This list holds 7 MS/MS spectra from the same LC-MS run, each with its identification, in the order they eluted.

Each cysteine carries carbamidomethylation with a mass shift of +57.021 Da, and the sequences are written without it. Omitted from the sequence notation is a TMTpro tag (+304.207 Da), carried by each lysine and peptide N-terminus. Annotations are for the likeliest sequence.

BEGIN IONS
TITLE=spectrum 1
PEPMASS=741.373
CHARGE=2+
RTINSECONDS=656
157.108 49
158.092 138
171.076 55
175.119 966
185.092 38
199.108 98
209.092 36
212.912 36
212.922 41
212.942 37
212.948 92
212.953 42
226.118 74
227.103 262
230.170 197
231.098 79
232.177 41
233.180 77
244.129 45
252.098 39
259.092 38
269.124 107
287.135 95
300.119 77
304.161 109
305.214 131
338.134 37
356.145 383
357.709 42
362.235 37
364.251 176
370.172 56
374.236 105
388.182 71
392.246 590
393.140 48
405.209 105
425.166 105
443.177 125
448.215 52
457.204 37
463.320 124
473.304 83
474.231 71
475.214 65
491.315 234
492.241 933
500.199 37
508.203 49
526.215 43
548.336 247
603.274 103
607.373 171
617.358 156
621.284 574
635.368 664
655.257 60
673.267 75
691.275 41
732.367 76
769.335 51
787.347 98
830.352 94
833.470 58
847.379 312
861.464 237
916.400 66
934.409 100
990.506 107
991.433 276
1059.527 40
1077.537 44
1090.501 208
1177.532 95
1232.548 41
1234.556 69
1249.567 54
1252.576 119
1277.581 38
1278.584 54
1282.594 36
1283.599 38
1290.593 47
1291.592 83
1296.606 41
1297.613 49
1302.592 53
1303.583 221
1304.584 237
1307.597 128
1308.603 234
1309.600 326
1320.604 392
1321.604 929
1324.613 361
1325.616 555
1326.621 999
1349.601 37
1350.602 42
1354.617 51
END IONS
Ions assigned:
175.119 y1 +R
304.161 y2 +E
405.209 y3 +T
492.241 y4 +S
621.284 y5 +E
847.379 y7 +PE
934.409 y8 +S
991.433 y9 +G
1090.501 y10 +V
392.246 b1 +S
491.315 b2 +V
548.336 b3 +G
635.368 b4 +S
861.464 b6 +PE
990.506 b7 +E
1077.537 b8 +S
157.108 y1-H2O
158.092 y1-NH3
287.135 y2-NH3
388.182 y3-NH3
474.231 y4-H2O
475.214 y4-NH3
603.274 y5-H2O
830.352 y7-NH3
916.400 y8-H2O
473.304 b2-H2O
617.358 b4-H2O
1059.527 b8-H2O
364.251 a1
463.320 a2
607.373 a4
833.470 a6
732.367 p-H2O^2
185.092 SP internal
199.108 PE-CO internal
209.092 PE-H2O internal
226.118 VGS-H2O internal
227.103 PE internal
231.098 TE internal
244.129 VGS internal
259.092 EE internal
338.134 PEE-H2O internal
356.145 PEE internal
443.177 SPEE internal
673.267 PEESTE internal
305.214 whole tag
Best candidate: SVGSPEESTER 99%
Calculated monoisotopic mass: 1480.7330 Da
Matched intensity: 55%
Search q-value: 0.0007

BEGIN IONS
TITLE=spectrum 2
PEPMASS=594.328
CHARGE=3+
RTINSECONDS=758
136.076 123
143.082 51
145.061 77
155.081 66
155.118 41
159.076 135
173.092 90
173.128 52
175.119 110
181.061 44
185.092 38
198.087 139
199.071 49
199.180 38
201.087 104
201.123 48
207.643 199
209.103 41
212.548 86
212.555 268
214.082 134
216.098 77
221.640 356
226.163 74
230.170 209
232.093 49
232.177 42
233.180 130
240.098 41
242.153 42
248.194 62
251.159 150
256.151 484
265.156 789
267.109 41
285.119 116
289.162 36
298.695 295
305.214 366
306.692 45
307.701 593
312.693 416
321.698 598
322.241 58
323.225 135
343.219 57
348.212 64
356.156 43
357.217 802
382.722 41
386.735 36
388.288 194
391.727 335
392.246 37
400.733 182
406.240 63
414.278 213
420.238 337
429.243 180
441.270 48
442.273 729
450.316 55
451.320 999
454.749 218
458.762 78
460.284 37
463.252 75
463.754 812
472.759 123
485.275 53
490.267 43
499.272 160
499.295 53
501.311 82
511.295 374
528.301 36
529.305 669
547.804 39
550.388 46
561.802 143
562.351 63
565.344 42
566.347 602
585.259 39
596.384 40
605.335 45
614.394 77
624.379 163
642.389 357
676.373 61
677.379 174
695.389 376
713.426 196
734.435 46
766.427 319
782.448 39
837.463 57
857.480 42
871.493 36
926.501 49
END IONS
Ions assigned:
451.320 y1 +K
226.163 y1^2
566.347 y2 +D
695.389 y3 +E
766.427 y4 +A
837.463 y5 +A
442.273 b1 +H
221.640 b1^2
529.305 b2 +S
265.156 b2^2
642.389 b3 +L
321.698 b3^2
713.426 b4 +A
357.217 b4^2
400.733 b5^2 +S
857.480 b6 +G
429.243 b6^2
472.759 b7^2 +S
677.379 y3-H2O
511.295 b2-H2O
256.151 b2-H2O^2
624.379 b3-H2O
312.693 b3-H2O^2
348.212 b4-H2O^2
782.448 b5-H2O
391.727 b5-H2O^2
420.238 b6-H2O^2
926.501 b7-H2O
463.754 b7-H2O^2
499.272 b8-H2O^2
414.278 a1
501.311 a2
614.394 a3
143.082 AA internal
145.061 SG internal
159.076 AS internal
173.092 AE-CO internal
173.128 SL-CO internal
198.087 ASG-H2O internal
201.087 AE internal
201.123 SL internal
214.082 SGS-H2O internal
216.098 ASG internal
232.093 SGS internal
305.214 whole tag
Best candidate: HSLASGSAAEDK 99%
Calculated monoisotopic mass: 1779.9612 Da
Matched intensity: 72%
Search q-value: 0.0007
Taxon: Rattus norvegicus

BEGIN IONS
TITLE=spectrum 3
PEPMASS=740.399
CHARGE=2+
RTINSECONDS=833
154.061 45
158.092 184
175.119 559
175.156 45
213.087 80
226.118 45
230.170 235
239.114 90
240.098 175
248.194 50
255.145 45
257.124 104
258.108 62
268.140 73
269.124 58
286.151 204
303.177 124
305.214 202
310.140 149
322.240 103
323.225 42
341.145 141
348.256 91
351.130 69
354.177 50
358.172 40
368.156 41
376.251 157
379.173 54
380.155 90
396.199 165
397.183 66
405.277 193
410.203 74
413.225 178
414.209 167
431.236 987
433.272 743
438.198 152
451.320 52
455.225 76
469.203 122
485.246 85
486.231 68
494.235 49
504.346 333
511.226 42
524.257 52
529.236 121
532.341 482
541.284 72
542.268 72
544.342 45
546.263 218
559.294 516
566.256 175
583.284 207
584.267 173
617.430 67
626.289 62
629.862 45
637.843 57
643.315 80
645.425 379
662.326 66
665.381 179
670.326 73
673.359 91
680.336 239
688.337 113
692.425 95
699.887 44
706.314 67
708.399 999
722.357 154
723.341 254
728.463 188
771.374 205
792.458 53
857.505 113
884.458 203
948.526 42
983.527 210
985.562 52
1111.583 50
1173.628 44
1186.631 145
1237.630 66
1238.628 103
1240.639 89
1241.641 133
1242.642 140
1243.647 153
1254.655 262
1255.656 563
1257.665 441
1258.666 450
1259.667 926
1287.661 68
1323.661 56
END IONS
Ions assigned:
175.119 y1 +R
303.177 y2 +Q
431.236 y3 +Q
559.294 y4 +Q
688.337 y5 +E
433.272 b1 +Q
532.341 b2 +V
645.425 b3 +L
792.458 b4 +M(ox)
158.092 y1-NH3
286.151 y2-NH3
413.225 y3-H2O
414.209 y3-NH3
541.284 y4-H2O
542.268 y4-NH3
670.326 y5-H2O
771.374 y6-CH4SO
884.458 y7-CH4SO
983.527 y8-CH4SO
728.463 b4-CH4SO
857.505 b5-CH4SO
985.562 b6-CH4SO
1287.661 b8-H2O
405.277 a1
504.346 a2
617.430 a3
708.399 p-CH4SO^2
305.214 whole tag
Best candidate: QVLM(ox)EQQQR 99%
Calculated monoisotopic mass: 1478.7836 Da
Matched intensity: 46%
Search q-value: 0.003

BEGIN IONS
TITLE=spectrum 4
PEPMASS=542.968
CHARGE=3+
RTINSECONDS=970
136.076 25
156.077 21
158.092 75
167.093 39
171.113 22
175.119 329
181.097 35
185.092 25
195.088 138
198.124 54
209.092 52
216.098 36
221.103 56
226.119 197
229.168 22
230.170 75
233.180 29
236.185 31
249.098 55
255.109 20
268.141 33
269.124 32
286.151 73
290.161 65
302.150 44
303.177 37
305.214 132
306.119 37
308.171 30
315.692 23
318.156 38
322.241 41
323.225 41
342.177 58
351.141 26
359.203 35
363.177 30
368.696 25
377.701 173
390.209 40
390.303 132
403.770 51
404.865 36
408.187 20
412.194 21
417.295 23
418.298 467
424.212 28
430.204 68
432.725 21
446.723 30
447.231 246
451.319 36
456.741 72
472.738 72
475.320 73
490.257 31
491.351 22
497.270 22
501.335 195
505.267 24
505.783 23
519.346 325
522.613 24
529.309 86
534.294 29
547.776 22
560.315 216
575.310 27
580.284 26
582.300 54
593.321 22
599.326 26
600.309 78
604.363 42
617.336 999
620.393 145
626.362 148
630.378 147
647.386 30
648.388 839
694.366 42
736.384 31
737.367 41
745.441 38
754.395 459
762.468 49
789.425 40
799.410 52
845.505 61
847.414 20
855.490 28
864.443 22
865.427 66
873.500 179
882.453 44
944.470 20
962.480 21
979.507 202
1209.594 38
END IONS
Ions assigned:
175.119 y1 +R
303.177 y2 +Q
390.209 y3 +S
447.231 y4 +G
560.315 y5 +L
617.336 y6 +G
754.395 y7 +H
377.701 y7^2
882.453 y8 +Q
979.507 y9 +P
490.257 y9^2
1209.594 y11 +TE
418.298 b1 +L
519.346 b2 +T
648.388 b3 +E
745.441 b4 +P
873.500 b5 +Q
505.783 b6^2 +H
534.294 b7^2 +G
158.092 y1-NH3
286.151 y2-NH3
430.204 y4-NH3
599.326 y6-H2O
600.309 y6-NH3
736.384 y7-H2O
737.367 y7-NH3
368.696 y7-H2O^2
864.443 y8-H2O
865.427 y8-NH3
432.725 y8-H2O^2
962.480 y9-NH3
501.335 b2-H2O
630.378 b3-H2O
855.490 b5-H2O
497.270 b6-NH3^2
390.303 a1
491.351 a2
620.393 a3
845.505 a5
167.093 HG-CO internal
171.113 GL internal
195.088 HG internal
198.124 PQ-CO internal
216.098 SQ internal
226.119 PQ internal
308.171 HGL internal
363.177 PQH internal
305.214 whole tag
Best candidate: LTEPQHGLGSQR 99%
Calculated monoisotopic mass: 1625.8810 Da
Matched intensity: 76%
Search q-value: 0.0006

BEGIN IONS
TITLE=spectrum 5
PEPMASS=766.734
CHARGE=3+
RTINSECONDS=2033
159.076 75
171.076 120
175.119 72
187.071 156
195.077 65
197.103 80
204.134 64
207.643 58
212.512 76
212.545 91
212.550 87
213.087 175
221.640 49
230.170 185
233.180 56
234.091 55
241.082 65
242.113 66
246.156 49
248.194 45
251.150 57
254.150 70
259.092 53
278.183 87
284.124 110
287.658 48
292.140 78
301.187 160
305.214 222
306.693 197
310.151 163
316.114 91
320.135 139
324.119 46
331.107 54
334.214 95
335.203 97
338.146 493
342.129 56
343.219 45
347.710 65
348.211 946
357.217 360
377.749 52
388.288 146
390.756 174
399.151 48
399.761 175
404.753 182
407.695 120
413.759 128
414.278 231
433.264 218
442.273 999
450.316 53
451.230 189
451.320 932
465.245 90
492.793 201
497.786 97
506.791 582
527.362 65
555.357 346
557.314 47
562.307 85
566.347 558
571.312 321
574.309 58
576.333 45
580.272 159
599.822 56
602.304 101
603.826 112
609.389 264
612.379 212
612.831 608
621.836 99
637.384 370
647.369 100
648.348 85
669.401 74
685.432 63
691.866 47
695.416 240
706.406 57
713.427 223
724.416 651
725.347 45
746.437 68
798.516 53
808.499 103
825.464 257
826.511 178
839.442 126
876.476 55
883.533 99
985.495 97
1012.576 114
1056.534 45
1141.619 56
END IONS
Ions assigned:
451.320 y1 +K
566.347 y2 +D
637.384 y3 +A
724.416 y4 +S
825.464 y5 +T
985.495 y6 +C
1056.534 y7 +A
442.273 b1 +H
221.640 b1^2
555.357 b2 +L
278.183 b2^2
612.379 b3 +G
306.693 b3^2
713.427 b4 +T
357.217 b4^2
826.511 b5 +L
413.759 b5^2
883.533 b6 +G
1012.576 b7 +E
506.791 b7^2
1141.619 b8 +E
571.312 b8^2
621.836 b9^2 +T
706.406 y4-H2O
695.416 b4-H2O
348.211 b4-H2O^2
808.499 b5-H2O
404.753 b5-H2O^2
433.264 b6-H2O^2
497.786 b7-H2O^2
562.307 b8-H2O^2
612.831 b9-H2O^2
648.348 b10-H2O^2
414.278 a1
527.362 a2
685.432 a4
798.516 a5
159.076 GT internal
187.071 GE internal
241.082 EE-H2O internal
259.092 EE internal
316.114 GEE internal
305.214 whole tag
Best candidate: HLGTLGEETACTSADK 99%
Calculated monoisotopic mass: 2297.1819 Da
Matched intensity: 65%
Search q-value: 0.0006
Taxon: Rattus norvegicus

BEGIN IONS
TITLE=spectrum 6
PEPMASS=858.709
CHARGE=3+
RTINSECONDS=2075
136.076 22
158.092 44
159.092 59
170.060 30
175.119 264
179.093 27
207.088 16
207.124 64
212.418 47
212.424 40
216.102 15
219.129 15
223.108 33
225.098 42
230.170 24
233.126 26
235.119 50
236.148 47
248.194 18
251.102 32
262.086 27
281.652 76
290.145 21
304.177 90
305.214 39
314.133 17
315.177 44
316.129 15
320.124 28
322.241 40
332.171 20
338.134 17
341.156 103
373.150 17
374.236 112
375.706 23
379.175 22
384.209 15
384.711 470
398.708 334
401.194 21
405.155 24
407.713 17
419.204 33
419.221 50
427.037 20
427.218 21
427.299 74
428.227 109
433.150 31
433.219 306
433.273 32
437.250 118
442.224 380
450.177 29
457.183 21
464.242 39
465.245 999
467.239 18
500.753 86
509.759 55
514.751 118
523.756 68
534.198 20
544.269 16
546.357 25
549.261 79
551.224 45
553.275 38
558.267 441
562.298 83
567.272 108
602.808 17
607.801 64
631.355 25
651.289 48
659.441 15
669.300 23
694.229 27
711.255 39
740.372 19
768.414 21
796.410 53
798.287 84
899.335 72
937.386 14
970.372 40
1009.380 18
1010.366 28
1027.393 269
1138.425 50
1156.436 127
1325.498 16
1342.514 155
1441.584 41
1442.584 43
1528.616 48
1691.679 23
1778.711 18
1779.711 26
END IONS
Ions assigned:
175.119 y1 +R
290.145 y2 +D
450.177 y3 +C
551.224 y4 +T
711.255 y5 +C
798.287 y6 +S
899.335 y7 +T
970.372 y8 +A
1027.393 y9 +G
1156.436 y10 +E
1342.514 y11 +W
1441.584 y12 +V
1528.616 y13 +S
1691.679 y14 +Y
1778.711 y15 +S
465.245 b1 +C
562.298 b2 +P
796.410 b4 +PH
398.708 b4^2
442.224 b5^2 +S
523.756 b6^2 +Y
567.272 b7^2 +S
158.092 y1-NH3
433.150 y3-NH3
534.198 y4-NH3
694.229 y5-NH3
1009.380 y9-H2O
1010.366 y9-NH3
1138.425 y10-H2O
1325.498 y11-NH3
433.219 b5-H2O^2
514.751 b6-H2O^2
558.267 b7-H2O^2
607.801 b8-H2O^2
437.250 a1
631.355 a3
768.414 a4
207.088 HS-H2O internal
207.124 PH-CO internal
223.108 SY-CO internal
225.098 HS internal
235.119 PH internal
251.102 SY internal
262.086 CT internal
316.129 WE internal
320.124 SYS-H2O internal
332.171 PPH internal
338.134 SYS internal
373.150 WEG internal
419.204 PPHS internal
669.300 PPHSYS internal
136.076 Y immonium
159.092 W immonium
305.214 whole tag
1442.584 y12+i
1779.711 y15+i
Best candidate: CPPHSYSVWEGATSCTCDR 99%
Calculated monoisotopic mass: 2573.1058 Da
Matched intensity: 71%
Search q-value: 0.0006
Taxon: Rattus norvegicus

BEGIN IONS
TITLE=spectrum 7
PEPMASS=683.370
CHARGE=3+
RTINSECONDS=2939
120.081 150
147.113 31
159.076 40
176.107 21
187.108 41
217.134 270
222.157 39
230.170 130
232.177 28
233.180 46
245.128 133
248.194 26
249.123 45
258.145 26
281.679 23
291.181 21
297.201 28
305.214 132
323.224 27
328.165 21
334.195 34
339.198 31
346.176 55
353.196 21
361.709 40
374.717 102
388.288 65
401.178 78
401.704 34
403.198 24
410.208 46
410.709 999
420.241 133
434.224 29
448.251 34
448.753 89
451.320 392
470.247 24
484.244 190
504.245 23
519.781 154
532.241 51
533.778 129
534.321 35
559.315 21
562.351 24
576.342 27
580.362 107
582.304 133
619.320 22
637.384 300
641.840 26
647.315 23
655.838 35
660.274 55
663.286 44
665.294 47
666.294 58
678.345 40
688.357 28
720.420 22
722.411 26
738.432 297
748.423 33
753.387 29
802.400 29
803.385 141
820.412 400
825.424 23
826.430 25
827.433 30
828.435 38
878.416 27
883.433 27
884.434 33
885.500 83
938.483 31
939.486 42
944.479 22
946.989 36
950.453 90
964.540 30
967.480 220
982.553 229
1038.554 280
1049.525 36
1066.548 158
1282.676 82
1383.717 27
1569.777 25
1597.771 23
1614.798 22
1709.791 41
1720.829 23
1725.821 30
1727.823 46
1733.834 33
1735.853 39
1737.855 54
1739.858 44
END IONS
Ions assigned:
451.320 y1 +K
580.362 y2 +E
637.384 y3 +G
738.432 y4 +T
885.500 y5 +F
982.553 y6 +P
420.241 b1 +D
576.342 b2 +R
353.196 b3^2 +E
820.412 b4 +D
410.709 b4^2
967.480 b5 +F
484.244 b5^2
1066.548 b6 +V
533.778 b6^2
582.304 b7^2 +P
655.838 b8^2 +F
1597.771 b11 +TGE
562.351 y2-H2O
281.679 y2-H2O^2
720.420 y4-H2O
964.540 y6-H2O
559.315 b2-NH3
688.357 b3-NH3
802.400 b4-H2O
803.385 b4-NH3
401.704 b4-H2O^2
950.453 b5-NH3
1049.525 b6-NH3
939.486 a5
1038.554 a6
1569.777 a11
159.076 TG internal
217.134 PF-CO internal
245.128 PF internal
249.123 FT internal
328.165 PFT-H2O internal
346.176 PFT internal
401.178 RED internal
403.198 PFTG internal
532.241 PFTGE internal
120.081 F immonium
305.214 whole tag
Best candidate: DREDFVPFTGEK 99%
Calculated monoisotopic mass: 2047.0872 Da
Matched intensity: 71%
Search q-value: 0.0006
Taxon: Rattus norvegicus

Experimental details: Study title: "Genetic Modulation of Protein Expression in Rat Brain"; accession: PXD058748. Biological source: Rattus norvegicus. Protease used: trypsin. Precursors were fragmented using HCD; instrument: Orbitrap Fusion.